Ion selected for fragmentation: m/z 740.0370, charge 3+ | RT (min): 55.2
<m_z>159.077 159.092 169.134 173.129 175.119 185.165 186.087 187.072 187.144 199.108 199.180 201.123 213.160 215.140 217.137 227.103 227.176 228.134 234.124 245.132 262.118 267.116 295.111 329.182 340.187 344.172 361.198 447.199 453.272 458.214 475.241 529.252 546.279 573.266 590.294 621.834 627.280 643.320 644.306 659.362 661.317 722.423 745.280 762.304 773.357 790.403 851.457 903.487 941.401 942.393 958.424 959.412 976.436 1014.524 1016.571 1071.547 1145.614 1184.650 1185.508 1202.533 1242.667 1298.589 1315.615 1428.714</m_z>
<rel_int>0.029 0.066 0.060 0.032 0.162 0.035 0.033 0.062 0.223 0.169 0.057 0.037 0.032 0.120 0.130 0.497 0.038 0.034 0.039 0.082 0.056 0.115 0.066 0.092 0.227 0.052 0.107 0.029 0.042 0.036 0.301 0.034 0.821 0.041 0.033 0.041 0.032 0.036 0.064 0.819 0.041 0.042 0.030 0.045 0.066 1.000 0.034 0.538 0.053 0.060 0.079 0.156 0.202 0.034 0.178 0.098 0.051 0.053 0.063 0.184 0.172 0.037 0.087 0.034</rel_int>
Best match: TLNFNAEGEPELLMLANWR (prob. 0.99)
Modifications: none; Chemical formula: C99H152N26O30S; Theoretical neutral mass: 2217.0888 Da; Precursor error: +0.1 ppm; Bond coverage: 13 of 18; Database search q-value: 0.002; Organism: Bos taurus; Observed mass: 2217.089 Da; Order not fixed by the main ion series: T1-L2, F4-N5, A6-E9
Assigned peaks:
m/z 790.403: y6
m/z 546.279: y4
m/z 659.362: y5
m/z 903.487: y7
m/z 227.103: internal EP
m/z 475.241: y3
m/z 340.187: internal PEL
m/z 187.144: a2
m/z 976.436: b9
m/z 1202.533: b11
m/z 1016.571: y8
m/z 1242.667: y10
m/z 199.108: internal EP-CO
m/z 175.119: y1
m/z 959.412: b9-NH3
m/z 217.137: internal LM-CO
m/z 215.140: b2
m/z 361.198: y2
m/z 329.182: b3
m/z 1315.615: b12
m/z 245.132: internal LM
m/z 958.424: b9-H2O
m/z 159.092: imm. W
m/z 644.306: b6-NH3
m/z 1185.508: b11-NH3
m/z 187.072: internal EG
m/z 199.180: internal LL-CO
m/z 262.118: internal NF
m/z 344.172: y2-NH3
m/z 1145.614: y9
m/z 453.272: internal PELL
m/z 621.834: y10²⁺
m/z 573.266: b5-NH3
m/z 234.124: internal NF-CO
m/z 227.176: internal LL
m/z 1298.589: b12-NH3
m/z 458.214: y3-NH3
m/z 643.320: b6-H2O
m/z 228.134: internal LN
m/z 529.252: y4-NH3
m/z 186.087: internal NA
m/z 590.294: b5
m/z 159.077: internal EG-CO
m/z 447.199: internal NFNA

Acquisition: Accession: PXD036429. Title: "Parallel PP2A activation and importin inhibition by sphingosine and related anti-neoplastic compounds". The sample under study is from Mus musculus. The study identifies protein targets of sphingosine-like anti-cancer compounds (SH-BC-893, FTY720, sphingosine), finding the PP2A scaffold PPP2R1A and several importins. This run belongs to the crosslinking experiments: recombinant PPP2R1A was UV-crosslinked to the photoactivatable probe 893-diazirine and digested with trypsin to map the crosslinked residues. Recorded for this sample: material: recombinant PPP2R1A protein; treatment: 893-diazirine UV crosslinking; dose: 10 µM probe. The enzyme used for digestion was trypsin. Recorded with HCD fragmentation (instrument: Q Exactive HF).